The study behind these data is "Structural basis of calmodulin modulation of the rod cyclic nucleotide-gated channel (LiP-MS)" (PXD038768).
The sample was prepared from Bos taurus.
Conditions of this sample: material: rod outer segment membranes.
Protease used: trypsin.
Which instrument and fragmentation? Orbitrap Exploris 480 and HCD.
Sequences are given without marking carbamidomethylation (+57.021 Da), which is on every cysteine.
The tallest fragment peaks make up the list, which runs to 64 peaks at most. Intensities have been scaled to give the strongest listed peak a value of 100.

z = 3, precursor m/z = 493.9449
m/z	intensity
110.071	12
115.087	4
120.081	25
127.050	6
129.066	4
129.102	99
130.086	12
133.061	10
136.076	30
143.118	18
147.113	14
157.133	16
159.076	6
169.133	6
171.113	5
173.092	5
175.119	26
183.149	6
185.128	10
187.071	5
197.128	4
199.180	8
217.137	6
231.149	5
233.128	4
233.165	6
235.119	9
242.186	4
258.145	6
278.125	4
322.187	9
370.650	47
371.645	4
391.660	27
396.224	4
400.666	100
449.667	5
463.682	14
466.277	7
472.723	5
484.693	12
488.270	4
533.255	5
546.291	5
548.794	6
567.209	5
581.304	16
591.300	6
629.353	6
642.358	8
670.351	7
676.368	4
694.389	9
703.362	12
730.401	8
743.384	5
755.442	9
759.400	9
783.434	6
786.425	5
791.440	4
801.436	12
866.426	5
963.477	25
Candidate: KFLKPYGLEEQK, confident, 99%
Modified residues: none; Mass error: -0.3 ppm; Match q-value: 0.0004; Species: Bos taurus; Observed mass: 1478.813 Da
Marked peaks:
F immonium 120.081
y1-H2O 129.102
y1-NH3 130.086
Y immonium 136.076
y1 147.113
y2-NH3 258.145
parent-NH3^3+ 488.270
y4 533.255
y9^2+ 546.291
y11^2+ 676.368
y6 703.362
y7 866.426
y8 963.477